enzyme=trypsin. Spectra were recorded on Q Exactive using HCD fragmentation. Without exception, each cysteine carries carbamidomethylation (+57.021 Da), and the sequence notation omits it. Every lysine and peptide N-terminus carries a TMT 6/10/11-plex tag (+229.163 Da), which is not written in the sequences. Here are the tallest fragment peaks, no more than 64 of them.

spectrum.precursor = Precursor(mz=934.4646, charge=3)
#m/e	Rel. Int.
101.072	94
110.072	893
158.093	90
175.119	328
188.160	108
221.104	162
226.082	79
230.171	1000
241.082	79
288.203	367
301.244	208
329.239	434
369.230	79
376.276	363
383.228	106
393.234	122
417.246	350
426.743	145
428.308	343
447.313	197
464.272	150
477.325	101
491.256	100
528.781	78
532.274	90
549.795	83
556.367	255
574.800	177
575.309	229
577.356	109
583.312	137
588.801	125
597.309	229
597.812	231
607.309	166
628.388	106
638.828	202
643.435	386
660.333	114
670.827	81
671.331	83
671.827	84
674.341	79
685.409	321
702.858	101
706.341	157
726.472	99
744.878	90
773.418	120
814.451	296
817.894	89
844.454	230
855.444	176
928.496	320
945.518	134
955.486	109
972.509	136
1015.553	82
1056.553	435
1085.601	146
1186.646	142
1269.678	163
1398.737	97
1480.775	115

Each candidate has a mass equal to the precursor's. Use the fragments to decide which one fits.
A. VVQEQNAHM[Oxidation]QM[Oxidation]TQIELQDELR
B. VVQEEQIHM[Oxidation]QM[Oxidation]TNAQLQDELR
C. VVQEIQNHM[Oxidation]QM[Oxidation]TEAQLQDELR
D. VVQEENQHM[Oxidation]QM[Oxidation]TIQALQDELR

Option D, VVQEENQHM[Oxidation]QM[Oxidation]TIQALQDELR.

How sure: firm, 99%
Peak annotations: y1 = 175.12, y2 = 288.20, y3 = 417.25, y4 = 532.27, y5 = 660.33, y6 = 773.42, y7 = 844.45, y8 = 972.51, y9 = 1085.60, y10 = 1186.65, b1 = 329.24, b2 = 428.31, b3 = 556.37, b4 = 685.41, b5 = 814.45, b6 = 928.50, b7 = 1056.55, b8^2+ = 597.31, b9^2+ = 670.83, y1-NH3 = 158.09, y8-NH3 = 955.49, y11-CH4SO = 1269.68, b8-NH3^2+ = 588.80, a1 = 301.24, imm Q = 101.07, imm H = 110.07, whole tag = 230.17, b8^2+ isotope = 597.81, b9^2+ isotope = 671.33, b9^2+ 2nd isotope = 671.83